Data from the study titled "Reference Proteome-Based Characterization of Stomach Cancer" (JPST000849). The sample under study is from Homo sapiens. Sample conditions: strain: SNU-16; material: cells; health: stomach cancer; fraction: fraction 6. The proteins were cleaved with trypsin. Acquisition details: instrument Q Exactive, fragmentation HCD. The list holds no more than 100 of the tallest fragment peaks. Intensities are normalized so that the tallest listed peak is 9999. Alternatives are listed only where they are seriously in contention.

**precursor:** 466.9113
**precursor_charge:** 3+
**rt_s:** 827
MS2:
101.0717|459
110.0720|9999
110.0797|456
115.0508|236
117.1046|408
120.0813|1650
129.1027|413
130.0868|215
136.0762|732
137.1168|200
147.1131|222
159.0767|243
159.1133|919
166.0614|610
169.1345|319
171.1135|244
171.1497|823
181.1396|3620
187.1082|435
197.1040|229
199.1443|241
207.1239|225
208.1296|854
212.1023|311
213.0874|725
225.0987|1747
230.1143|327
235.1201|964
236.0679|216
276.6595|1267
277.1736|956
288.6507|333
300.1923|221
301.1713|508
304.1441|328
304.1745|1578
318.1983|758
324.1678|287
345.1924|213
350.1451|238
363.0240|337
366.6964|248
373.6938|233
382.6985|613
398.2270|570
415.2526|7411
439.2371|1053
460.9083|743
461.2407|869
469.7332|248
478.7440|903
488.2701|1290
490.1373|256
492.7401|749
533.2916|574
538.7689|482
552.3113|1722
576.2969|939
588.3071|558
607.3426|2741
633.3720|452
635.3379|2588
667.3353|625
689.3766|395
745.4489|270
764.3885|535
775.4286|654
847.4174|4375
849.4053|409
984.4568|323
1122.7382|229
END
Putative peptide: GGR[Label:13C(6)]PGGFPDHPHR[Label:13C(6)] (prob. 0.99)
Molecular formula: C48[13C]12H87N23O16; Calculated monoisotopic mass: 1397.7104 Da; Error: +1.2 ppm; Explained intensity: 70%; Protein match: Pirin (PIR, O00625); Order taken from the database: P4-G6
Assignments:
mz,ion
110.0720,imm(H)
415.2526,y_3
847.4174,b_9
181.1396,y_1
607.3426,a_7
635.3379,b_7
552.3113,y_4
120.0813,imm(F)
488.2701,b_6
276.6595,y_4++
235.1201,internal-HP
277.1736,b_3
461.2407,precursor-NH3+++
208.1296,y_3++
318.1983,y_2
492.7401,b_10++
460.9083,precursor-H2O+++
213.0874,internal-PD
667.3353,y_5
382.6985,y_6++
398.2270,y_3-NH3
764.3885,y_6
301.1713,y_2-NH3
212.1023,internal-PGG
366.6964,b_8++
350.1451,internal-PDH
115.0508,b_2
373.6938,y_6-H2O++
207.1239,b_5-H2O++